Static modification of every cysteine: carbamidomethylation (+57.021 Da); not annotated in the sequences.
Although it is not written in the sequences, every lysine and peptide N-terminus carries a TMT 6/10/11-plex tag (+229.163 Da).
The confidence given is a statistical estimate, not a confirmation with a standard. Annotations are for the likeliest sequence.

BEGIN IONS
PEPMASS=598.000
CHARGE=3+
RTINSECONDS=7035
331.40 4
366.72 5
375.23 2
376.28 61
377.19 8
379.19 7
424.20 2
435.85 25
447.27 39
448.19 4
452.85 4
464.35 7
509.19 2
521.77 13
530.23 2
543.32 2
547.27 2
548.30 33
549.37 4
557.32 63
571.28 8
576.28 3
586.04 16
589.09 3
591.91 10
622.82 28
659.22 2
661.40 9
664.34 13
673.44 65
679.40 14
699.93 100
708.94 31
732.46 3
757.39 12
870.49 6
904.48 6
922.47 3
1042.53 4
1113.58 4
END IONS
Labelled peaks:
376.28: y1 +K
447.27: y2 +A
548.30: y3 +T
679.40: y4 +M
922.47: y7 +GDA
571.28: b4
757.39: b5 +W
870.49: b6 +L
435.85: b6++
464.35: b7++ +G
1042.53: b8 +D
521.77: b8++
1113.58: b9 +A
557.32: b9++
622.82: b10++ +M
673.44: b11++ +T
708.94: b12++ +A
530.23: y3-H2O
661.40: y4-H2O
732.46: y5-H2O
424.20: y6-H2O++
904.48: y7-H2O
452.85: y7-H2O++
664.34: b11-H2O++
699.93: b12-H2O++
543.32: a4
591.91: prec-H2O+++
377.19: y1 iso1
448.19: y2 iso1
549.37: y3 iso1
Best candidate: AAAQWLGDAMTAK
Probability: 99%
From protein: Acyl-CoA-binding protein (PAPYR_375, A0ABQ8UVK1)
Residues: 18-30
Protein's organism: Paratrimastix pyriformis
Neutral mass: 1790.978 Da
Residues the ladder does not order: A1-Q4

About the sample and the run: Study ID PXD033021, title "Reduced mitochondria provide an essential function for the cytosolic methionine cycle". Species sampled: Paratrimastix pyriformis. Experimental condition: material: cells; tmt channels: differential centrifugation subcellular fractions (LOPIT). The peptides result from digestion with trypsin. MS2 spectra: CID, acquired on Orbitrap Fusion. Fragment tolerance: 0.5 m/z.